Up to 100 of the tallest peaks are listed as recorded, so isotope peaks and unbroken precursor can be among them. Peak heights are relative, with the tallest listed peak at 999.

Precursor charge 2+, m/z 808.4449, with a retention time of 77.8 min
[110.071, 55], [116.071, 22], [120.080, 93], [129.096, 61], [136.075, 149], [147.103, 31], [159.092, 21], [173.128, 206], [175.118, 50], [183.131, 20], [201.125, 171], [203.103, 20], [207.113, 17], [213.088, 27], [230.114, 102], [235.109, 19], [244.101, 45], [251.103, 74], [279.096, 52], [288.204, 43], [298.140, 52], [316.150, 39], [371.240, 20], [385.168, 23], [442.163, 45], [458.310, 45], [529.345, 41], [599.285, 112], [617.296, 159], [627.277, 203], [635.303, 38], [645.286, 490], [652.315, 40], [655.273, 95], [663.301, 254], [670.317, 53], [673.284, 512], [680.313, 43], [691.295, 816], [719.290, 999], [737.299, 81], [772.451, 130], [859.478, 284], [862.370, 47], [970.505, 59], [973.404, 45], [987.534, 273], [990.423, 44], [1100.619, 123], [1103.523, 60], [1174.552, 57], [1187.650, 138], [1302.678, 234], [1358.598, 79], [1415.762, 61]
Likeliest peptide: SIIDSLQSGWAGILR
Posterior probability: 99%
Mods: none | Theoretical neutral mass: 1614.8730 Da | Precursor error: +1.4 ppm | Backbone bonds with an ion: 11 of 14 | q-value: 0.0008 | Measured neutral mass: 1614.875 Da | Specificity: one end was not made by the enzyme | Order not fixed by the main ion series: S1-I2, G9-W10, G12-I13
Assignments: 159.092 Imm-W, 173.128 a2+, 175.118 y1+, 201.125 b2+, 288.204 y2+, 298.140 internal IDS-H2O, 316.150 internal IDS, 458.310 y4+, 529.345 y5+, 772.451 y7+, 859.478 y8+, 970.505 y9-NH3+, 987.534 y9+, 1100.619 y10+, 1187.650 y11+, 1302.678 y12+, 1415.762 y13+

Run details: The digestion used trypsin.